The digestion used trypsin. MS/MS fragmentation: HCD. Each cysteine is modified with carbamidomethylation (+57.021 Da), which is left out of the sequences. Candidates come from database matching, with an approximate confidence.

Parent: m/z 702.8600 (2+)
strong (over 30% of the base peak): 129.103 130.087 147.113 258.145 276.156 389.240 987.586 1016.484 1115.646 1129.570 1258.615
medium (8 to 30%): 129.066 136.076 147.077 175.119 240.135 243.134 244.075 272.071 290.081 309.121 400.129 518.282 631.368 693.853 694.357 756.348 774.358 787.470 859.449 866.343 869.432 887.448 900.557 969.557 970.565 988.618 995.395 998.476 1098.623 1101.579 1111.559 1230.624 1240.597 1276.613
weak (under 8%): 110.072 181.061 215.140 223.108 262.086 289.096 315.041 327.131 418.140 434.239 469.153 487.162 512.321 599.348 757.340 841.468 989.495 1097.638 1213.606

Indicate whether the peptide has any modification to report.
None.

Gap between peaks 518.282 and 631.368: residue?
Subtraction gives 113.086, which matches the residue mass of leucine or isoleucine (L/I) (113.084).

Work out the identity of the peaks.
147.113 y1 +K, 276.156 y2 +E, 389.240 y3 +L, 518.282 y4 +E, 631.368 y5 +L, 787.470 y6 +R, 900.557 y7 +L, 987.586 y8 +S, 1115.646 y9 +Q, 290.081 b2 +EC, 418.140 b3 +Q, 774.358 b6 +SLR, 887.448 b7 +L, 1016.484 b8 +E, 1129.570 b9 +L, 1258.615 b10 +E, 129.103 y1-H2O, 130.087 y1-NH3, 258.145 y2-H2O, 970.565 y8-NH3, 1097.638 y9-H2O, 1098.623 y9-NH3, 272.071 b2-H2O, 400.129 b3-H2O, 487.162 b4-H2O, 756.348 b6-H2O, 869.432 b7-H2O, 998.476 b8-H2O, 1111.559 b9-H2O, 1240.597 b10-H2O, 262.086 a2, 859.449 a7, 1101.579 a9, 1230.624 a10, 693.853 p-H2O++, 215.140 int LE-CO, 243.134 int LE, 289.096 int CQ, 512.321 int LRLE, 694.357 p-H2O++ isotope

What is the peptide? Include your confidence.
ECQSLRLELEK - very high

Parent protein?
Nucleoprotein TPR (TPR, P12270), residues 74 to 84.

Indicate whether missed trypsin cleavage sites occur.
Yes, 1: after R6.